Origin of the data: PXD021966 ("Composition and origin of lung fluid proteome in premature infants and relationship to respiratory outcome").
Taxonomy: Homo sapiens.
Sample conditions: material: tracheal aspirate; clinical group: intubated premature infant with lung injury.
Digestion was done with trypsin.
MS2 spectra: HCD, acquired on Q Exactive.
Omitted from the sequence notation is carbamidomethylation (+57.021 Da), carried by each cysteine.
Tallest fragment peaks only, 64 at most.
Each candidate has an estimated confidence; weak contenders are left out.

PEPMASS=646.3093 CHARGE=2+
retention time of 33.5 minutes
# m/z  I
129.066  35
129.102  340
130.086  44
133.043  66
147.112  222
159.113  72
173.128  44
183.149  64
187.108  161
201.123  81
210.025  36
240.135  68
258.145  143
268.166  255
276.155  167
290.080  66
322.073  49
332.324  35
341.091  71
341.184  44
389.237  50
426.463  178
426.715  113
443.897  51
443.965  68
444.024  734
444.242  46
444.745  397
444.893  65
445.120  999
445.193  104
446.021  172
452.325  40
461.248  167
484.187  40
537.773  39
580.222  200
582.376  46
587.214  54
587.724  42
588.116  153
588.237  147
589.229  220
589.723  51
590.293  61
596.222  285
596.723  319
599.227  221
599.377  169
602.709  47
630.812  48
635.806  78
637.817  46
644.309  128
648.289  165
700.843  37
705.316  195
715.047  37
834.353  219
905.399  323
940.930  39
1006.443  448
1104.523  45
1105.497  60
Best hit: VSVTAEDEGTQR (prob. 99%)
Modifications: none; Molecular formula: C51H86N16O23; Error: -0.9 ppm; Share of listed intensity explained: 21%; Organism: Homo sapiens; Measured neutral mass: 1290.604 Da; Cleavage: one end was not made by the enzyme; Order not fixed by the main ion series: V1-S2, G9-R12
Peak identities: {"461.248": "y4", "590.293": "y5", "705.316": "y6", "834.353": "y7", "905.399": "y8", "1006.443": "y9", "1105.497": "y10", "187.108": "b2", "268.166": "b3-H2O", "159.113": "a2"}